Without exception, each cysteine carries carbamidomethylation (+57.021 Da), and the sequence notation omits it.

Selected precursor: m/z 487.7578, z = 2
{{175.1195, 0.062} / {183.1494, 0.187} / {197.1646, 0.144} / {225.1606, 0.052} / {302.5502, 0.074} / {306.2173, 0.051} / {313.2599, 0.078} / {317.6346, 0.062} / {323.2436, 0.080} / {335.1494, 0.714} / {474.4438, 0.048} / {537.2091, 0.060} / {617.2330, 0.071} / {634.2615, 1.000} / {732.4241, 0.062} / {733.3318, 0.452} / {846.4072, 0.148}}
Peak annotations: 175.1195 -> y1, 335.1494 -> y2, 537.2091 -> y4, 634.2615 -> y5, 317.6346 -> y5²⁺, 733.3318 -> y6, 846.4072 -> y7, 617.2330 -> y5-NH3, 225.1606 -> b2-NH3, 323.2436 -> b3-H2O, 313.2599 -> a3
Peptide candidates:
#1 KIVPSDCR, confident, 99%
Formula: C40H71N13O13S
Calculated mass: 973.5015 Da
Error: -0.5 ppm
Intensity explained: 83%
Bond coverage: 6 of 7
Protein: 60S ribosomal protein L8-3 (KK1_037190, A0A151RFR8)
Protein positions: 156-163
Observed mass: 973.501 Da

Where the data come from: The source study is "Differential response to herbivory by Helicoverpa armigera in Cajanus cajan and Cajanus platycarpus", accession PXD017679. Source organism: Cajanus cajan. Recorded for this sample: material: leaf. Peptides were produced with trypsin as the protease. For these measurements the instrument was Q Exactive HF.